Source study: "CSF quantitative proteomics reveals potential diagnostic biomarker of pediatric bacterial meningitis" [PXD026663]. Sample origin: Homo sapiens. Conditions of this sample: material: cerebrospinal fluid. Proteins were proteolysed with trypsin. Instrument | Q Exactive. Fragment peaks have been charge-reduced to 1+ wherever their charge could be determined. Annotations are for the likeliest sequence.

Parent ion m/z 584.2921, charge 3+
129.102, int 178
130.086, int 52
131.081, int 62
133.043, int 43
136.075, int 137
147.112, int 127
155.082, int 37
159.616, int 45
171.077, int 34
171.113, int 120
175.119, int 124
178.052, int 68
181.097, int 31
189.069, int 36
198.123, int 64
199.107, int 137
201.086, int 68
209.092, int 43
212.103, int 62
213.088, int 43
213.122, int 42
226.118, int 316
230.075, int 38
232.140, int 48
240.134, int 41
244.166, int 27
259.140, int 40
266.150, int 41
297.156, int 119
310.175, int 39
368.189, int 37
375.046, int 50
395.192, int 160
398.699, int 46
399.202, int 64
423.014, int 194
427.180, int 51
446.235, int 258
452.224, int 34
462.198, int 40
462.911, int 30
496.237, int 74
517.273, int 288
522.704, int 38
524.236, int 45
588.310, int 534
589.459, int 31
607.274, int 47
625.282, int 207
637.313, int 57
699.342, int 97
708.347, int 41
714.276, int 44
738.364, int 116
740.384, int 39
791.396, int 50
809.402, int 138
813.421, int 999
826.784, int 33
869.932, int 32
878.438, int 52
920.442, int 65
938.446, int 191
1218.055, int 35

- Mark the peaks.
  147.112,y_1 +K
446.235,y_5
517.273,y_6 +A
259.140,y_6++
588.310,y_7 +A
813.421,y_9 +PQ
199.107,b_2 +TP
496.237,b_5 +PAE
625.282,b_6 +E
738.364,b_7 +L
809.402,b_8 +A
938.446,b_9 +E
129.102,y_1-H2O
130.086,y_1-NH3
699.342,y_8-NH3
398.699,y_9-NH3++
181.097,b_2-H2O
607.274,b_6-H2O
791.396,b_8-H2O
920.442,b_9-H2O
171.113,a_2
198.123,int(PQ-CO)
201.086,int(AE)
226.118,int(PQ)
266.150,int(PPA)
297.156,int(PQA)
395.192,int(PPAE)
427.180,int(PAEE)
524.236,int(PPAEE)

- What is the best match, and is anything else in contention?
  TPPAEELAEPQAAGGGQK [0.99]

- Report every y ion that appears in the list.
  y1, y5, y6, y7 and y9.

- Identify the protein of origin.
  C-type natriuretic peptide (NPPC, P23582), residues 34 to 51.

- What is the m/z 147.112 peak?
  That peak, m/z 147.112, is y_1: the last residue (K), charge 1+.

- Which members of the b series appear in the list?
  b2, b5, b6, b7, b8 and b9.